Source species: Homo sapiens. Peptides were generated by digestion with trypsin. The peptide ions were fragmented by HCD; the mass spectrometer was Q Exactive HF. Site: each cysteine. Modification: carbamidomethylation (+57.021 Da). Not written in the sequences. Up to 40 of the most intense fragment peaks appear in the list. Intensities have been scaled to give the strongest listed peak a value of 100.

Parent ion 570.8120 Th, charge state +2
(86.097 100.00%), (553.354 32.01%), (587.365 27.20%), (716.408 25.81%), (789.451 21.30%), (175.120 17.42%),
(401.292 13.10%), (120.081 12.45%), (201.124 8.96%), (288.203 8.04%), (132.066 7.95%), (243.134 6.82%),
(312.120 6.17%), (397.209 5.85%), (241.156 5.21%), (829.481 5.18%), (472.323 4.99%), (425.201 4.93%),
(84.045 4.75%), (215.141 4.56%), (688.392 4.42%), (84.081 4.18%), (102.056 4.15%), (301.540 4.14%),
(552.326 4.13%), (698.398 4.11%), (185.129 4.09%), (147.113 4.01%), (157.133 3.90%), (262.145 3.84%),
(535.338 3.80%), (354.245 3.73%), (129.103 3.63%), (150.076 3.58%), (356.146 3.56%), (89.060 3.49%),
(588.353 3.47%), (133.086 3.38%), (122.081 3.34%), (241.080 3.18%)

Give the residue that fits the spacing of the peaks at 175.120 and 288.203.
The match is leucine or isoleucine (L/I): gap 113.083, residue mass 113.084.

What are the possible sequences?
- [Gln->pyro-Glu]-QEALEWLIR, very strong

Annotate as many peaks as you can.
mz,ion
86.097,imm(L/I)
587.365,y4
716.408,y5
175.120,y1
401.292,y3
288.203,y2
243.134,int. LE
312.120,b3
397.209,a4
829.481,y6
425.201,b4
84.045,a1
102.056,imm(E)
698.398,y5-H2O
185.129,int. AL
157.133,int. AL-CO
241.080,b2

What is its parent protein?
Xaa-Pro aminopeptidase 1 (XPNPEP1, Q9NQW7), residues 606 to 614.